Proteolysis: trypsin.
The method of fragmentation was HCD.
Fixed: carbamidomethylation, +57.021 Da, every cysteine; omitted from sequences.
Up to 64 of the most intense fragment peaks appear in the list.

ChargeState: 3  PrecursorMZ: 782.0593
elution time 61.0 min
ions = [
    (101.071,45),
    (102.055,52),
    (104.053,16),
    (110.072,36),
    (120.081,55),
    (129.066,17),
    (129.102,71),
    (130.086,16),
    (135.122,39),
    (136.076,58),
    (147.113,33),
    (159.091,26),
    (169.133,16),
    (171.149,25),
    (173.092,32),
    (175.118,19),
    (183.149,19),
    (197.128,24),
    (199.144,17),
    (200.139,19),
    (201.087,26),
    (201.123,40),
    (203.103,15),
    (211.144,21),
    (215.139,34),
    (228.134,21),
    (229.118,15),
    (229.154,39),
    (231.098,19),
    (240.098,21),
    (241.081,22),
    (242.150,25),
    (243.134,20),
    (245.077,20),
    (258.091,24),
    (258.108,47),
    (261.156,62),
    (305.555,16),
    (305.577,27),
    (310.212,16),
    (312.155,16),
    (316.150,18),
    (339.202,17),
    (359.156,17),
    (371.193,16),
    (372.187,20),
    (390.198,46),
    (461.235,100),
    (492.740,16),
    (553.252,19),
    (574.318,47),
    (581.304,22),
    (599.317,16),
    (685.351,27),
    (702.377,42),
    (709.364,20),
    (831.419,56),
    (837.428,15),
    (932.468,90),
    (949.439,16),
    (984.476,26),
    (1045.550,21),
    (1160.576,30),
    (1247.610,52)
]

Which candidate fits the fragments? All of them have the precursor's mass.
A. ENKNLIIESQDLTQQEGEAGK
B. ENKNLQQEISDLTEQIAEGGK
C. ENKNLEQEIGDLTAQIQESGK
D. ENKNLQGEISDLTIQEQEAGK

Answer: B
For the b and y ions, the match counts are 4 for A, 15 for B, 3 for C and 3 for D.

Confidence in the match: confident
Assignments:
147.113 y(1)+
261.156 y(3)+
390.198 y(4)+
461.235 y(5)+
574.318 y(6)+
702.377 y(7)+
831.419 y(8)+
932.468 y(9)+
1045.550 y(10)+
1160.576 y(11)+
1247.610 y(12)+
372.187 b(3)+
599.317 b(5)+
984.476 b(8)+
492.740 b(8)++
129.102 y(1)-H2O+
130.086 y(1)-NH3+
685.351 y(7)-NH3+
581.304 b(5)-H2O+
709.364 b(6)-H2O+
837.428 b(7)-H2O+
102.055 a(1)+
173.092 AE-CO internal
197.128 LT-H2O internal
200.139 NL-CO internal
201.087 AE internal
201.123 IS internal
203.103 TE-CO internal
215.139 LT internal
228.134 NL internal
229.118 DL internal
231.098 TE internal
240.098 QE-H2O internal
242.150 LQ internal
243.134 EI internal
258.108 QE internal
316.150 ISD internal
359.156 TEQ internal
371.193 QEI internal
101.071 immonium Q